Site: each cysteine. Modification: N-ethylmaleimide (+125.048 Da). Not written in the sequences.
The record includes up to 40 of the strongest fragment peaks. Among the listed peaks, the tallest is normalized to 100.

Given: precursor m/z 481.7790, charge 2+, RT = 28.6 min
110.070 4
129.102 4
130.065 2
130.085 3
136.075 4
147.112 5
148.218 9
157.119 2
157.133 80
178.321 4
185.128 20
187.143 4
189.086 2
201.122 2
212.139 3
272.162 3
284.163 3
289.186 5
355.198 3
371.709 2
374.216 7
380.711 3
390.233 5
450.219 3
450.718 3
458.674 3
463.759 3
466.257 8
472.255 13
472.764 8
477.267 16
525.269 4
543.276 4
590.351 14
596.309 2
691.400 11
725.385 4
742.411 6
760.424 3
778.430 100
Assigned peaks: 129.102 (y1-H2O), 130.085 (y1-NH3), 147.112 (y1), 157.133 (a2), 185.128 (b2), 189.086 (int. ST), 201.122 (y2-NH3), 272.162 (b3), 289.186 (y3), 355.198 (b4-H2O), 380.711 (y8-H2O^2+), 390.233 (y4), 477.267 (y5), 590.351 (y6), 691.400 (y7), 760.424 (y8-H2O), 778.430 (y8)
Possible peptides: {"AISTLSTAAK": 0.50, "AISTISTAAK": 0.50}
Neutral mass: 961.543 Da

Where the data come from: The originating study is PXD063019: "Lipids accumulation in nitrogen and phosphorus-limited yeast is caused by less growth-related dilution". Species in the dataset: Yarrowia lipolytica and Rhodotorula toruloides. Experimental condition: strain: IFO0880; material: cells; method: label-free data-dependent acquisition, Orbitrap Fusion Lumos. The digesting enzyme was trypsin. The data were collected using HCD fragmentation.